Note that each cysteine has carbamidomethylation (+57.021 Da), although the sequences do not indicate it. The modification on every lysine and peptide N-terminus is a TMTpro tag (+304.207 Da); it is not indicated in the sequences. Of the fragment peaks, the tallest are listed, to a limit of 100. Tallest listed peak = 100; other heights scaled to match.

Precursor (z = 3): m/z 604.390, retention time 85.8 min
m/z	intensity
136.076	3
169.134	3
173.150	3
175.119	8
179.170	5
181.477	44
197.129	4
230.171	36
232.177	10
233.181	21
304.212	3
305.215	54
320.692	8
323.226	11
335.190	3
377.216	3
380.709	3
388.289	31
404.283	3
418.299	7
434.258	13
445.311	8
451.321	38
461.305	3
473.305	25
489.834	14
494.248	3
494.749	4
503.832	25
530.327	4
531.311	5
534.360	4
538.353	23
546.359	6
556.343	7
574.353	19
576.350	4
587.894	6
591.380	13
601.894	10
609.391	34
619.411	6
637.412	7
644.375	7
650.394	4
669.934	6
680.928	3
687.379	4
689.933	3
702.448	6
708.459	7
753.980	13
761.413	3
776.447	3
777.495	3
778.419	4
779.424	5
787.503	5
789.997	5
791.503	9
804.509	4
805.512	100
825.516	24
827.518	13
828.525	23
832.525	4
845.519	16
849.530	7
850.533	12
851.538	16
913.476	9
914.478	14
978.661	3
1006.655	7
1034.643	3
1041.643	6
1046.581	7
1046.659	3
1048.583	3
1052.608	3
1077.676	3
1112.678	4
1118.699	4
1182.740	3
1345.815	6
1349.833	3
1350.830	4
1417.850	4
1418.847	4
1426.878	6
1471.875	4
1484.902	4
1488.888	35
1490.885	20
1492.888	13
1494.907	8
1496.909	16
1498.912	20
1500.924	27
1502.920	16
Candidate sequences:
1. PATKPVASK [0.99]
PTMs: only the fixed ones
Formula: C64[13C]21H146N14[15N]6O21
Matched intensity: 37%
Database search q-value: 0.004
Observed mass: 1810.148 Da
Peak annotations: intact tag 305.215; a2 445.311; y1 451.321; b2 473.305; b4 2+ 503.832; y2 538.353; a3 546.359; b3-H2O 556.343; b3 574.353; y3-H2O 591.380; b6 2+ 601.894; y3 609.391; y6 2+ 619.411; b7 2+ 637.412; y7 2+ 669.934; b8 2+ 680.928; internal ATKP 702.448; y4 708.459; y5-H2O 787.503; y5 805.512; a4 978.661; b4 1006.655

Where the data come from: The study's record names Homo sapiens and Mus musculus. Recorded for this sample: run type: fraction series; material: hippocampus; tmt channels: wild type and Crbn knockout mice (4 each); fraction: 7. Protease used: trypsin. The spectra come from Orbitrap Eclipse, and fragmentation was by HCD.